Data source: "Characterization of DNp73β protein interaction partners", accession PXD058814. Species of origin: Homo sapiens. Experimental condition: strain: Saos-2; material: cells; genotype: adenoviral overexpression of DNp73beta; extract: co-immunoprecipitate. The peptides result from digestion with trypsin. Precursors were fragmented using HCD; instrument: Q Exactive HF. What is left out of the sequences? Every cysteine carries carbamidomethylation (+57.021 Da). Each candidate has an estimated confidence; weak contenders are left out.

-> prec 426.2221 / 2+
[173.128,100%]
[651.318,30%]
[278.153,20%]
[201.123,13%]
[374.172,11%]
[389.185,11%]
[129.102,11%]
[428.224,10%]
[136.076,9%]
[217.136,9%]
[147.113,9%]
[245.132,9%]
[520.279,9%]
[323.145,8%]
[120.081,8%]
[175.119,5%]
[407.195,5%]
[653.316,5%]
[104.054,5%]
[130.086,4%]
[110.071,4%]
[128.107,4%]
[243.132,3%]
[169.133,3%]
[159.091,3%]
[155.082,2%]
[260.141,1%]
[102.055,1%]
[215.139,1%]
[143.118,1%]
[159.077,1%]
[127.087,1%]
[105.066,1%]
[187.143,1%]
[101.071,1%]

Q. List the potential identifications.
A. SIMLEMK
P(correct): 99%

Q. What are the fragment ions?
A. 173.128: a2 | 651.318: y5 | 278.153: y2 | 201.123: b2 | 374.172: internal MLE | 389.185: y3-18 | 129.102: y1-18 | 217.136: internal IM-28 | 147.113: y1 | 245.132: internal IM | 520.279: y4 | 407.195: y3 | 104.054: Imm-M | 130.086: y1-17 | 243.132: internal LE | 260.141: y2-18 | 102.055: Imm-E | 215.139: internal LE-28

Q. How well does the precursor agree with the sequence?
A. Since the calculated m/z is 426.2219, the error works out to +0.5 ppm.

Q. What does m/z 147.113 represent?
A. m/z 147.113, ion y1, the last residue (K), charge 1+.

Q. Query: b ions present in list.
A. b2.

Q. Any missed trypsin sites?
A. None.